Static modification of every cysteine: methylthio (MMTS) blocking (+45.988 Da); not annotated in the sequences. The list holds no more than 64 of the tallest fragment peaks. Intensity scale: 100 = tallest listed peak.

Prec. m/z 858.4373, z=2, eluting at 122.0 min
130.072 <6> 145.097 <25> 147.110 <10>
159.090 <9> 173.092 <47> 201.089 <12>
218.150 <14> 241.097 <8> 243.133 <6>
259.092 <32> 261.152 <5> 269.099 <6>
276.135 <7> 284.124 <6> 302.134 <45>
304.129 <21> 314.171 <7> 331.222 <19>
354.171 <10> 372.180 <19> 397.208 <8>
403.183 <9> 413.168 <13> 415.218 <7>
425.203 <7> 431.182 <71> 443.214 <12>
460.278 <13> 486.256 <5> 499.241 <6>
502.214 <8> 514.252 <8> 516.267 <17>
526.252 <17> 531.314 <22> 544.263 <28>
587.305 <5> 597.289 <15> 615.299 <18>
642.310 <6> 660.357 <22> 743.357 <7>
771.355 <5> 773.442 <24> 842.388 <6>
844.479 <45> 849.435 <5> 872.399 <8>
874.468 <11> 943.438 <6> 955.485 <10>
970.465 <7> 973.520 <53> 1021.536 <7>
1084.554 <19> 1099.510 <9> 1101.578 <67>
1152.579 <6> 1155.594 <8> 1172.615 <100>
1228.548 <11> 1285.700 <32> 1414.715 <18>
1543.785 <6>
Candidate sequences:
  TAEELAQEALEAELAK: 0.99
Mods: none
Elemental formula: C73H122N18O29
Share of listed intensity explained: 75%
Cleavages seen: 12 of 15
Stretches of unproven order: T1-A2, E13-L14, A15-K16
Fragment matches: 145.10 (a2), 173.09 (b2), 218.15 (y2), 243.13 (int EL), 259.09 (int EE), 284.12 (b3-H2O), 302.13 (b3), 314.17 (int ELA), 403.18 (a4), 413.17 (b4-H2O), 431.18 (b4), 443.21 (int AEEL), 460.28 (y4), 516.27 (a5), 526.25 (b5-H2O), 531.31 (y5), 544.26 (b5), 587.31 (a6), 597.29 (b6-H2O), 615.30 (b6), 660.36 (y6), 743.36 (b7), 773.44 (y7), 844.48 (y8), 849.44 (prec-H2O++), 872.40 (b8), 943.44 (b9), 973.52 (y9), 1084.55 (y10-NH3), 1101.58 (y10), 1155.59 (y11-NH3), 1172.62 (y11), 1285.70 (y12), 1543.79 (y14)

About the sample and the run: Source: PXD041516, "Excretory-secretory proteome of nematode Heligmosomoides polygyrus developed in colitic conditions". The biological source of the sample is Heligmosomoides polygyrus bakeri. Experimental condition: material: excretory-secretory products; time: L4 stage (6 days post infection). Enzyme: trypsin. MS instrument: LTQ Orbitrap Elite.